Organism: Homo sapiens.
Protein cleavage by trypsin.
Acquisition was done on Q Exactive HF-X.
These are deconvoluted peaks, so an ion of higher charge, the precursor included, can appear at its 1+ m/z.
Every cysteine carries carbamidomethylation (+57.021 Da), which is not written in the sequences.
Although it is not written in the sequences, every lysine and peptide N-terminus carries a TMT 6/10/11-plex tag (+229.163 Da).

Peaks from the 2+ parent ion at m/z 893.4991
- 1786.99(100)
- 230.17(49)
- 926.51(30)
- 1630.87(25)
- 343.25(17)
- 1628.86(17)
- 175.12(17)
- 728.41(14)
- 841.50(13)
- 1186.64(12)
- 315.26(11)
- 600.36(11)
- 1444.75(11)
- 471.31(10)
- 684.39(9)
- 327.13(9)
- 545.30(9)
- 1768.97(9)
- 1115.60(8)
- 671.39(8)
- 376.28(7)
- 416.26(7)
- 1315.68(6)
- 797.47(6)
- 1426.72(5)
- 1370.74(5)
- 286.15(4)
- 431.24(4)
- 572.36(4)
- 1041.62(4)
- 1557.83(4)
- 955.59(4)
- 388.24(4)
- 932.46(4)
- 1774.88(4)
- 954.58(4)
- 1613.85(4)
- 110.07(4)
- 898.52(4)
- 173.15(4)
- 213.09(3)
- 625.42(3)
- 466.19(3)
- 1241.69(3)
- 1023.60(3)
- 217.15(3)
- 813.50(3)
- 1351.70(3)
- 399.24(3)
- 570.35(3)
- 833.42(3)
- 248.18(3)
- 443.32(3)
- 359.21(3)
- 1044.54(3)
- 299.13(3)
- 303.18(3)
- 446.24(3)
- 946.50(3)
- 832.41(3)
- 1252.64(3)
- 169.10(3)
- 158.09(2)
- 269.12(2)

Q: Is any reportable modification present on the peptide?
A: No, there is none to report.

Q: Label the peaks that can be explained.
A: 158.09 y1-NH3 | 175.12 y1 | 230.17 cleaved tag | 286.15 y2-NH3 | 303.18 y2 | 315.26 a1 | 343.25 b1 | 399.24 y3-NH3 | 416.26 y3 | 443.32 a2 | 471.31 b2 | 545.30 y4 | 572.36 a3 | 600.36 b3 | 671.39 b4 | 728.41 b5 | 813.50 a6 | 832.41 y7 | 841.50 b6 | 954.58 b7 | 955.59 b7 isotope | 1023.60 b8-H2O | 1041.62 b8 | 1115.60 y10 | 1186.64 y11 | 1241.69 b10 | 1315.68 y12 | 1370.74 b11 | 1426.72 y13-NH3

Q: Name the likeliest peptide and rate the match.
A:
1. LQEAGILSAEELQR 99%

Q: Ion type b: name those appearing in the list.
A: b1, b2, b3, b4, b5, b6, b7, b8, b10 and b11.